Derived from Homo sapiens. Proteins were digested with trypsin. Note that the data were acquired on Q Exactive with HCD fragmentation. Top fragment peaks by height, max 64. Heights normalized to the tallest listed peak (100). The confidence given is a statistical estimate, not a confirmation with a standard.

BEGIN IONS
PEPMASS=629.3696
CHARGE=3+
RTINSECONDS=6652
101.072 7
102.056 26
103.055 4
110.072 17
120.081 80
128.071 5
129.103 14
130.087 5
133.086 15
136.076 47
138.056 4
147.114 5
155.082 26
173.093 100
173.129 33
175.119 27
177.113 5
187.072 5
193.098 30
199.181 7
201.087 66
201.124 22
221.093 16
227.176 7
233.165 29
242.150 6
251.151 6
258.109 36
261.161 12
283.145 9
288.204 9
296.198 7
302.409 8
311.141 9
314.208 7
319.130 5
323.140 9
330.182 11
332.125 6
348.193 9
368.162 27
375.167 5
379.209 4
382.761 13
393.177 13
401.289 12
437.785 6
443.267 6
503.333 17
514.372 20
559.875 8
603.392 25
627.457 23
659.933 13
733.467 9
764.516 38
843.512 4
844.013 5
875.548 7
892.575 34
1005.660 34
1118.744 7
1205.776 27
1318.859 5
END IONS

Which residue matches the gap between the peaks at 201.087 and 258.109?
Delta = 57.022; match: glycine (G) (residue mass 57.021).

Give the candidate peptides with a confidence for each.
AEGYFISILQHLLLIR (very strong, 99%)

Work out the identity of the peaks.
173.093 [a2]; 120.081 [imm F]; 201.087 [b2]; 136.076 [imm Y]; 764.516 [y6]; 258.109 [b3]; 892.575 [y7]; 1005.660 [y8]; 173.129 [internal-IS-CO]; 193.098 [internal-GY-CO]; 233.165 [internal-FI-CO]; 1205.776 [y10]; 368.162 [internal-GYF]; 175.119 [y1]; 102.056 [imm E]; 603.392 [y10++]; 627.457 [y5]; 201.124 [internal-IS]; 514.372 [y4]; 110.072 [imm H]; 503.333 [y8++]; 221.093 [internal-GY]; 382.761 [y6++]; 659.933 [y11++]; 261.161 [internal-FI]; 401.289 [y3]; 330.182 [internal-FIS-H2O]; 733.467 [y12++]; 288.204 [y2]; 348.193 [internal-FIS]; 283.145 [internal-YF-CO]; 311.141 [internal-YF]; 559.875 [y9++]; 1118.744 [y9]; 101.072 [imm Q]; 875.548 [y7-NH3]; 314.208 [internal-ISI]; 296.198 [internal-ISI-H2O]; 199.181 [internal-IL-CO]; 227.176 [internal-IL]; 242.150 [internal-LQ]; 251.151 [internal-HL]; 187.072 [internal-EG]; 844.013 [y14++ isotope]; 1318.859 [y11]; 843.512 [y14++]; 379.209 [internal-LQH]

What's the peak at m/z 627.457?
It is y5 at m/z 627.457: the last 5 residues (LLLIR), charge 1+.

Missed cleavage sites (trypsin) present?
None.